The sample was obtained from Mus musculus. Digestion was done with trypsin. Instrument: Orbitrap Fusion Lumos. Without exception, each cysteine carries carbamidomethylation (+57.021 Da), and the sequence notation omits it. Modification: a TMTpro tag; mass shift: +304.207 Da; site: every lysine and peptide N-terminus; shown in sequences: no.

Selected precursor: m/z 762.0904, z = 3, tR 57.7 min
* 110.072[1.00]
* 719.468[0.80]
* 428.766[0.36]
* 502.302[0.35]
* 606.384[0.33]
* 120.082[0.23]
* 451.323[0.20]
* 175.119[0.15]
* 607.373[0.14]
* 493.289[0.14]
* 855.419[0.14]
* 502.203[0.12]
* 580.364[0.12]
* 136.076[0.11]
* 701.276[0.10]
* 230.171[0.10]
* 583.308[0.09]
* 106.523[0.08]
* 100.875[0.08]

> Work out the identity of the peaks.
immonium H at 110.072; immonium F at 120.082; b5^2 at 428.766; y1 at 451.323; b2 at 493.289; b6^2 at 502.302; y2 at 580.364; b3 at 606.384; b4 at 719.468; y4 at 855.419

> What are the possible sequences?
STLLHFLAEICDEK
Probability: 99%
Next best: -

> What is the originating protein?
Protein diaphanous homolog 2 (Diaph2, O70566), residues 871 to 884.

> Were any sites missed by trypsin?
None were missed.

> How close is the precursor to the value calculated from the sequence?
Computed m/z 762.0883, giving +2.8 ppm error.